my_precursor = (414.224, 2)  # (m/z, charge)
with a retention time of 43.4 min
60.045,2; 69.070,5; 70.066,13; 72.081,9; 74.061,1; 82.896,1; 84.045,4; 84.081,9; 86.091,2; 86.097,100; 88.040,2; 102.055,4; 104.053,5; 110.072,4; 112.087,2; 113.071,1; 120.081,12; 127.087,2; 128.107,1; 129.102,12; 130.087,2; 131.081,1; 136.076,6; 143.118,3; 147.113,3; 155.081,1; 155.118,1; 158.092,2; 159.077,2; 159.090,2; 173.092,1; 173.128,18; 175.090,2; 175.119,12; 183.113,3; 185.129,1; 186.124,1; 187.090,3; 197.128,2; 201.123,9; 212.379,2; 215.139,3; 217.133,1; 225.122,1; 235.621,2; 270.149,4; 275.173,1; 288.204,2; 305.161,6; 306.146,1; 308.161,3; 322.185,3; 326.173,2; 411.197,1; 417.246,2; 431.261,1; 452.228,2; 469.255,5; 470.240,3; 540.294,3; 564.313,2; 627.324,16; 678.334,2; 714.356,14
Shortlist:
1. ISSAFFR - confident
Modified residues: none
Calculated monoisotopic mass: 826.4337 Da
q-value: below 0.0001
Organism: Mus musculus
Peak annotations:
60.045,2 = S immonium; 69.070,5 = unassigned; 70.066,13 = unassigned; 72.081,9 = unassigned; 74.061,1 = unassigned; 82.896,1 = unassigned; 84.045,4 = unassigned; 84.081,9 = unassigned; 86.091,2 = unassigned; 86.097,100 = L/I immonium; 88.040,2 = unassigned; 102.055,4 = unassigned; 104.053,5 = unassigned; 110.072,4 = unassigned; 112.087,2 = R-17 immonium; 113.071,1 = unassigned; 120.081,12 = F immonium; 127.087,2 = unassigned; 128.107,1 = unassigned; 129.102,12 = unassigned; 130.087,2 = unassigned; 131.081,1 = int. SA-28; 136.076,6 = unassigned; 143.118,3 = unassigned; 147.113,3 = unassigned; 155.081,1 = unassigned; 155.118,1 = unassigned; 158.092,2 = y1-17; 159.077,2 = int. SA; 159.090,2 = unassigned; 173.092,1 = unassigned; 173.128,18 = a2; 175.090,2 = unassigned; 175.119,12 = y1; 183.113,3 = b2-18; 185.129,1 = unassigned; 186.124,1 = unassigned; 187.090,3 = unassigned; 197.128,2 = unassigned; 201.123,9 = b2; 212.379,2 = unassigned; 215.139,3 = unassigned; 217.133,1 = unassigned; 225.122,1 = unassigned; 235.621,2 = unassigned; 270.149,4 = unassigned; 275.173,1 = unassigned; 288.204,2 = unassigned; 305.161,6 = y2-17; 306.146,1 = int. SAF; 308.161,3 = unassigned; 322.185,3 = y2; 326.173,2 = unassigned; 411.197,1 = unassigned; 417.246,2 = unassigned; 431.261,1 = unassigned; 452.228,2 = y3-17; 469.255,5 = y3; 470.240,3 = unassigned; 540.294,3 = y4; 564.313,2 = unassigned; 627.324,16 = y5; 678.334,2 = unassigned; 714.356,14 = y6

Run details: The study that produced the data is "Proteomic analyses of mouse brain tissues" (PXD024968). Taxonomy: Mus musculus. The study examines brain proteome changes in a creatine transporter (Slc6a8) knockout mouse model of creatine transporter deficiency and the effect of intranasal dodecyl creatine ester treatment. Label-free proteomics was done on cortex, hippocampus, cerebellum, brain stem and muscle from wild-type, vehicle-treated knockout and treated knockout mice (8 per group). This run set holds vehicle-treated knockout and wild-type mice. Proteolytic enzyme: trypsin. Run on Q Exactive HF, fragmented with HCD.